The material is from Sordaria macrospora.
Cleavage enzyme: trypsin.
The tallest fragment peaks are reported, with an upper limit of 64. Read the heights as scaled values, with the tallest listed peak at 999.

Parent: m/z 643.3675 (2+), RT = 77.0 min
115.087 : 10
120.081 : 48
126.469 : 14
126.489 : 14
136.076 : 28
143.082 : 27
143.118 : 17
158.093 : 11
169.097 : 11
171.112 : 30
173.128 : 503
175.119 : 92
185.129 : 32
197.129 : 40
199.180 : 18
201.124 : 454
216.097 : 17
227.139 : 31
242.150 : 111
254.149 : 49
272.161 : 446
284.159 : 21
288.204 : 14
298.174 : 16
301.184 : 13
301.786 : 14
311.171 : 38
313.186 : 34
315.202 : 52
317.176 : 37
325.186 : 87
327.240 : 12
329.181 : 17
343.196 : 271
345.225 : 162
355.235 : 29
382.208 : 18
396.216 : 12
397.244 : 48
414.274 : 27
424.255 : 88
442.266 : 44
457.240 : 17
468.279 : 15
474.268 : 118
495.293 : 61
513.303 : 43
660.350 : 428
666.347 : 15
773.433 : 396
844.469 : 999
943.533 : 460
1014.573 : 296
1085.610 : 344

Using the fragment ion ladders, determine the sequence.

The uncharged mass of the precursor at m/z 643.3675 (2+) is 1284.720 Da.

Starting from water plus a proton (19.018), the y series reads from the C-terminus:
y1 175.119: +156.101 = R
y2 288.204: +113.085 = L/I
y3 345.225: +57.021 = G
y4 474.268: +129.043 = E
y5 660.350: +186.082 = W
y6 773.433: +113.083 = L/I
y7 844.469: +71.036 = A
y8 943.533: +99.064 = V
y9 1014.573: +71.040 = A
y10 1085.610: +71.037 = A
What is left from the last y ion to MH+: 200.12 = tentatively L/I + S, or T + V, order unknown

Starting from a proton (1.007), the b series reads from the N-terminus:
b2 201.124: +200.117 = tentatively L/I + S, or T + V, order unknown
b3 272.161: +71.037 = A
b4 343.196: +71.035 = A
b5 442.266: +99.070 = V
b6 513.303: +71.037 = A

Together the steps give {200.117}AAVALWEGLR, with each open stretch written as its mass. L = Leu or Ile.

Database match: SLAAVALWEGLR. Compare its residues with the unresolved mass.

- SL: calculated 200.116, observed 200.117
Peptide mass: 1284.719 Da (calculated).

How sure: high
Marked peaks: 844.469 y7+, 173.128 a2+, 943.533 y8+, 201.124 b2+, 272.161 b3+, 660.350 y5+, 773.433 y6+, 1085.610 y10+, 1014.573 y9+, 343.196 b4+, 345.225 y3+, 474.268 y4+, 242.150 AAV internal, 175.119 y1+, 424.255 b5-H2O+, 325.186 b4-H2O+, 495.293 b6-H2O+, 315.202 a4+, 254.149 b3-H2O+, 442.266 b5+, 513.303 b6+, 313.186 AAVA internal, 185.129 LA internal, 171.112 AV internal, 355.235 LAAV internal, 143.082 AA internal, 414.274 a5+, 143.118 AV-CO internal, 457.240 y4-NH3+, 288.204 y2+, 158.093 y1-NH3+, 115.087 AA-CO internal